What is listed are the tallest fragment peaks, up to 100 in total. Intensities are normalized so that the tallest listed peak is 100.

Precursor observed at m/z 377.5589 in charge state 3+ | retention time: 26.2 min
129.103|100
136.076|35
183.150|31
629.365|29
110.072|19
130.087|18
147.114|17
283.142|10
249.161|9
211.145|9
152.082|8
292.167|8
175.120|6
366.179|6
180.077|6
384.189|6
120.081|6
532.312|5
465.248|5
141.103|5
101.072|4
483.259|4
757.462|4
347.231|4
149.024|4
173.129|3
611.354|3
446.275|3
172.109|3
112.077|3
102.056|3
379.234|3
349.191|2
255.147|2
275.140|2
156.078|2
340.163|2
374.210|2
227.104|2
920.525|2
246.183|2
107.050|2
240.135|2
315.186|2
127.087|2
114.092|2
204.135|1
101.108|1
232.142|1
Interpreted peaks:
147.11 → y1+ +K
246.18 → y2+ +V
347.23 → y3+ +T
532.31 → y5+ +GQ
629.37 → y6+ +P
315.19 → y6++
757.46 → y7+ +K
379.23 → y7++
920.53 → y8+ +Y
211.15 → b2+ +PI
374.21 → b3+ +Y
129.10 → y1-H2O+
130.09 → y1-NH3+
611.35 → y6-H2O+
183.15 → a2+
283.14 → int PGQ
292.17 → int YK
384.19 → int PGQT
483.26 → int PGQTV
101.07 → imm. Q
101.11 → imm. K
136.08 → imm. Y
Sequences that fit:
1) PIYKPGQTVK (confidence 99%)
Calculated mass: 1129.6495 Da | Mass error: +4.7 ppm | Backbone bonds with an ion: 7 of 9 | Taxon: Equus caballus | Neutral mass: 1129.655 Da | Order not shown by the fragments: P1-I2, G6-Q7

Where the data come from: Organism of origin: Equus caballus. The enzyme used for digestion was trypsin. MS/MS acquired on Q Exactive.